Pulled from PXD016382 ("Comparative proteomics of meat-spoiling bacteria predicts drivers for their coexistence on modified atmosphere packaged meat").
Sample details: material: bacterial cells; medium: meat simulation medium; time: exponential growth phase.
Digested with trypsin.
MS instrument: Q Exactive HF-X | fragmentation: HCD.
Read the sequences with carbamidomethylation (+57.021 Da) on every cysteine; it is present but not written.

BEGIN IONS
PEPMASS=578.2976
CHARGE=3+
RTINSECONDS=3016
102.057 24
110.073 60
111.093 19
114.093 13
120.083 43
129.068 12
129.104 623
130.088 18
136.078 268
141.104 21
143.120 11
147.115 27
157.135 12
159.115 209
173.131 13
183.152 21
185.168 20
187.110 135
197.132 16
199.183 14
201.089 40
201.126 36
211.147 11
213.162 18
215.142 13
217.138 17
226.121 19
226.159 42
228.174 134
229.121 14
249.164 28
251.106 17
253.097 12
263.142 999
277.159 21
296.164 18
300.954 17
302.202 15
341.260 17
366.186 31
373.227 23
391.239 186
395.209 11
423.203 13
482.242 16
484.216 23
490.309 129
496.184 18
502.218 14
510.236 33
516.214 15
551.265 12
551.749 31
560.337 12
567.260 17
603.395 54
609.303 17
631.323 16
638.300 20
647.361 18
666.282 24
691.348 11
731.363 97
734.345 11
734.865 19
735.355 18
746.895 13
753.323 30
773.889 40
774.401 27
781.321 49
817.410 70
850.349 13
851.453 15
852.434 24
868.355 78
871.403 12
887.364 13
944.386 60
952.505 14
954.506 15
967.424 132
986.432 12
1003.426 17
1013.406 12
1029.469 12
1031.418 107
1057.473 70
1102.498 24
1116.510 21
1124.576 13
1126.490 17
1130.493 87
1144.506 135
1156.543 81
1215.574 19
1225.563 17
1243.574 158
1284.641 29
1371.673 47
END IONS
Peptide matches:
- VSGLDHGADDYIVKPF - confident, 99%
PTMs: none
Formula: C79H117N19O25
Monoisotopic mass: 1731.8468 Da
Matched intensity: 57%
Bond coverage: 9 of 15
Termini: one end was not made by the enzyme
Explained peaks: 263.14 is y2, 391.24 is y3, 490.31 is y4, 603.40 is y5, 302.20 is y5 2+, 1124.58 is y10, 631.32 is y11 2+, 773.89 is y14 2+, 817.41 is y15 2+, 187.11 is b2, 609.30 is b6, 967.42 is b10, 484.22 is b10 2+, 1130.49 is b11, 1243.57 is b12, 373.23 is y3-H2O, 226.12 is b3-H2O, 1225.56 is b12-H2O, 159.12 is a2, 1102.50 is a11, 1215.57 is a12, 129.07 is int. GA, 185.17 is int. IV-CO, 201.13 is int. LD-CO, 213.16 is int. IV, 226.16 is int. KP, 228.17 is int. VK, 229.12 is int. LD, 249.16 is int. YI-CO, 253.10 is int. DH, 277.16 is int. YI, 341.26 is int. IVK, 423.20 is int. GLDH, 110.07 is imm(H), 120.08 is imm(F), 136.08 is imm(Y)